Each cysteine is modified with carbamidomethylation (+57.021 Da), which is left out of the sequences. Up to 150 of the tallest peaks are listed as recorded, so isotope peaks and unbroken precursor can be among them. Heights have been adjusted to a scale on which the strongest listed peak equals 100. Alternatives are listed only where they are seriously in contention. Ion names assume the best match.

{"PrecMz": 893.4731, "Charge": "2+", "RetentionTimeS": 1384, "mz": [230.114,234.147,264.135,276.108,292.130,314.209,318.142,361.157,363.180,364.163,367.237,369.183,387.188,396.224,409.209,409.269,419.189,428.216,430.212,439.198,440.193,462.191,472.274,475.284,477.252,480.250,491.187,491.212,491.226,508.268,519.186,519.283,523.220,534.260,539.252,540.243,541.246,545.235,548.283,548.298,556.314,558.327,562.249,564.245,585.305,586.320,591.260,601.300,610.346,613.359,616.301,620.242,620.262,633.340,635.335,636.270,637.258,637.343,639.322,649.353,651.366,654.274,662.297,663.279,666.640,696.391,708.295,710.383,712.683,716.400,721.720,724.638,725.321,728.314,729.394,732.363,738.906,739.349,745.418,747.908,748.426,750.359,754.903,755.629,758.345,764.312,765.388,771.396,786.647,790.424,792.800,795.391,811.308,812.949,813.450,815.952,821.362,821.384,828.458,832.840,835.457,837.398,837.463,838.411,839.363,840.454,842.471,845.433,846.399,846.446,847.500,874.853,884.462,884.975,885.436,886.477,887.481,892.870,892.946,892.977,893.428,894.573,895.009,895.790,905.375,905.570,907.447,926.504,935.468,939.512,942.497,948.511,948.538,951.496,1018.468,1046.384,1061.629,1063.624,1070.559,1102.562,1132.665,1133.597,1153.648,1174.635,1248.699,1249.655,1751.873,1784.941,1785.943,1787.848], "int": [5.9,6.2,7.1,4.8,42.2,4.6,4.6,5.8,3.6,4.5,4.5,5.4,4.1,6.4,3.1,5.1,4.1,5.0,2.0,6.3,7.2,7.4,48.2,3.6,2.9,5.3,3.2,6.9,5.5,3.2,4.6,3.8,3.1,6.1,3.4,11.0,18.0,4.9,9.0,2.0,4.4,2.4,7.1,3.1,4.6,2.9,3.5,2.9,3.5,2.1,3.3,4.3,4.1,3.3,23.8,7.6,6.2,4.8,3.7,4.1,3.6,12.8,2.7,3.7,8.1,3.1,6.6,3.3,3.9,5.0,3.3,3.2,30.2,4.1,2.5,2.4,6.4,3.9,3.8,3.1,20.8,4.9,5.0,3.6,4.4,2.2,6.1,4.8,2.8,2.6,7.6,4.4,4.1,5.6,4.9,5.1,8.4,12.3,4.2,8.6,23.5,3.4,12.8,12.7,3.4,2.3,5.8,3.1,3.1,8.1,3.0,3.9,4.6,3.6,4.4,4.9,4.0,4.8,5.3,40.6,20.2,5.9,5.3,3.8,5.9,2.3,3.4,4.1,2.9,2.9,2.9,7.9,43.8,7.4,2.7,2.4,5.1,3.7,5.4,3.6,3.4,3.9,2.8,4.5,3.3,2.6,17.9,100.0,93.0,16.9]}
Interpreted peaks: {"1785.94": "precursor", "472.27": "y4", "948.54": "y8", "292.13": "b2", "725.32": "b6", "635.34": "y5", "835.46": "y7", "748.43": "y6", "838.41": "b7", "821.38": "b7-NH3", "540.24": "b4", "636.27": "b5-H2O", "951.50": "b8", "264.14": "a2", "708.30": "b6-NH3", "738.91": "y13-H2O++", "439.20": "b3", "637.26": "b5-NH3", "491.23": "internal QFTN", "1061.63": "y9", "314.21": "internal IIS", "884.46": "precursor-H2O++", "1133.60": "b10-H2O", "884.98": "precursor-NH3++", "1132.67": "y10", "523.22": "b4-NH3", "747.91": "y13++", "558.33": "y10-NH3++"}
Rank 1: YQFTNAIISIYPEVK
Match confidence: very high
Next best: none close
Chemical formula: C85H128N18O24; Theoretical neutral mass: 1784.9349 Da; Precursor error: -1.8 ppm; Backbone bonds with an ion: 10 of 14; Observed mass: 1784.932 Da; Residues the ladder does not order: Y1-Q2, P12-K15
Probable co-eluting peptide: IDSALLTMPVIGNVQSK (2+, m/z 893.49): y2 234.15, b4 387.19, b6 613.36, y7 745.42, b9 942.50

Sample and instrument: The sample was prepared from Akkermansia muciniphila ATCC BAA-835. Sample details: strain: ATCC BAA-835; treatment: monoculture; medium: BHI base medium; material: cell pellet; time: 24 h. Cleaved with trypsin. Acquired on timsTOF Pro.